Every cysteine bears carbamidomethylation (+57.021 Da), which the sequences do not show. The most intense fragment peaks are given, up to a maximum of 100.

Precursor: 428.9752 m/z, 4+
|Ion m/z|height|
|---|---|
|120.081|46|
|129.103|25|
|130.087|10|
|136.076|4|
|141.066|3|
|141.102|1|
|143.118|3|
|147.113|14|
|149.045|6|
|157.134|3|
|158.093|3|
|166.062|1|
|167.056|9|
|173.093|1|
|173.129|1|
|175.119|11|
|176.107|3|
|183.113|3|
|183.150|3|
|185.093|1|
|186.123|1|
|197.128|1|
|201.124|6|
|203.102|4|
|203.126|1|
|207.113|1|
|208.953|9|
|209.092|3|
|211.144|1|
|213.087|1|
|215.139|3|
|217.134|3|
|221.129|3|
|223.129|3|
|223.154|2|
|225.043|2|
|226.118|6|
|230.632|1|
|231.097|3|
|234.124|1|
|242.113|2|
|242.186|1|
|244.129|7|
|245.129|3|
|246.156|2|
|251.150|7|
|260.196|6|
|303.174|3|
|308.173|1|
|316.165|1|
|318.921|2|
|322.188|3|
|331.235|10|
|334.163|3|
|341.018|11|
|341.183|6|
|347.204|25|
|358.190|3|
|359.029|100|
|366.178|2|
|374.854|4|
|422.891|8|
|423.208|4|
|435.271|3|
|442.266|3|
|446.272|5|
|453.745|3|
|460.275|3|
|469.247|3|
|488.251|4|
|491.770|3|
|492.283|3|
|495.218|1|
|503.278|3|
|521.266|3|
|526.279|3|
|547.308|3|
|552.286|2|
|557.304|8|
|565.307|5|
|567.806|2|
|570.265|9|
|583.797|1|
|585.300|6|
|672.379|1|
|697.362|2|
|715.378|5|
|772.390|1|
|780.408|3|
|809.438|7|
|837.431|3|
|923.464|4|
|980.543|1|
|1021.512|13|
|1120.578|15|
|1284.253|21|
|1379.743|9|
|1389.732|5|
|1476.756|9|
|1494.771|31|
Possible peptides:
- KDPFALHLEN(+0.98)SEALK 0.90
PTMs: deamidation on N10 | Chemical formula: C77H121N19O25 | Explained intensity: 27% | Order not fixed by the main ion series: K1-D2, A5-L6
Interpreted peaks: 120.081 [imm F], 129.103 [y1-H2O], 147.113 [y1], 130.087 [y1-NH3], 331.235 [y3], 244.129 [b2], 809.438 [b7], 226.118 [b2-H2O], 341.183 [b3], 260.196 [y2], 488.251 [b4], 442.266 [y4-H2O], 322.188 [int. ALH], 435.271 [int. ALHL], 460.275 [y4], 547.308 [y5], 521.266 [y9++], 526.279 [b9++], 316.165 [int. PFA], 672.379 [b6], 495.218 [int. HLEN(+0.98)], 583.797 [b10++], 308.173 [b8+++], 242.186 [y2-H2O]

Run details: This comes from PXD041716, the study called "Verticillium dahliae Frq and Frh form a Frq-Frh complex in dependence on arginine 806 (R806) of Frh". Origin (species): Verticillium dahliae JR2. Sample conditions: strain: JR2; material: mycelium; medium: simulated xylem medium; time: 2 days; extract: GFP pull-down eluate. Protease used: trypsin. The peptides were measured on Q Exactive HF. The software merged each recognised isotope cluster into one peak at charge 1.